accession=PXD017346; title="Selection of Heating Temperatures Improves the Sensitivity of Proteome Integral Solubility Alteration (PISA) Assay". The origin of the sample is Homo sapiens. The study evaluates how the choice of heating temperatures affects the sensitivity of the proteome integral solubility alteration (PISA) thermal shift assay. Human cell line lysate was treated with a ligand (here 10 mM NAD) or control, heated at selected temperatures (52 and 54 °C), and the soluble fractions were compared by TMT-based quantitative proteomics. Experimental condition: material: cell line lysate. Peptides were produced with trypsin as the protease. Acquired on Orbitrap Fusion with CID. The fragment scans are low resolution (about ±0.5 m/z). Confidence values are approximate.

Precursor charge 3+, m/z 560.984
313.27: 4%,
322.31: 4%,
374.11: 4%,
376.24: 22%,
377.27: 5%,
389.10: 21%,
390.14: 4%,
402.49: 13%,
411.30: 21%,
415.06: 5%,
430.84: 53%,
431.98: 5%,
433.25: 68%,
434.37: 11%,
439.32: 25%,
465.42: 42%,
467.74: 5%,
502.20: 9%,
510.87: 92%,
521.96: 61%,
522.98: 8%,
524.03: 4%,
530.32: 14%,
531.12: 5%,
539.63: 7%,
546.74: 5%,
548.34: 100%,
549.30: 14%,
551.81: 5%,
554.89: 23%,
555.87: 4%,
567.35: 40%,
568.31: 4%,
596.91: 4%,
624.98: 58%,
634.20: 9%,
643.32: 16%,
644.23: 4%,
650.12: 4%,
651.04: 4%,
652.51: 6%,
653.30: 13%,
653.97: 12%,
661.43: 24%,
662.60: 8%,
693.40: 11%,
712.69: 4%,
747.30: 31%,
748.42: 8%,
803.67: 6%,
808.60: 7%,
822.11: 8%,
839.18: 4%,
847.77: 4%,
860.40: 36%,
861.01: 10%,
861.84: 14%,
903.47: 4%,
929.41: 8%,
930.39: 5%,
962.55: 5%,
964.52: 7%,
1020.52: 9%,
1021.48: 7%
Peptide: (tmt)-ADFALLC(cam)LDGK(tmt)
Conf.: 99%
Modifications: a TMT 6/10/11-plex tag on the N-terminus, carbamidomethylation on C7 and a TMT 6/10/11-plex tag on K11
Molecular formula: C70[13C]8H127N15[15N]2O21S
Intensity explained: 64%
Source protein: Lactotransferrin (LTF, P02788)
Position in protein: 588-598
Species: Homo sapiens
Fragment ions: y(1) = 376.24, y(2) = 433.25, y(3) = 548.34, y(4) = 661.43, y(5)++ = 411.30, y(6)++ = 467.74, b(4) = 634.20, b(5) = 747.30, b(6) = 860.40, b(6)++ = 430.84, b(7) = 1020.52, b(7)++ = 510.87, b(8)++ = 567.35, b(9)++ = 624.98, b(10)++ = 653.30, y(3)-H2O = 530.32, y(4)-H2O = 643.32, y(1) iso1 = 377.27, y(2) iso1 = 434.37, y(3)-H2O iso1 = 531.12, y(3) iso1 = 549.30, y(4)-H2O iso1 = 644.23, y(4) iso1 = 662.60, b(5) iso1 = 748.42, b(7) iso1 = 1021.48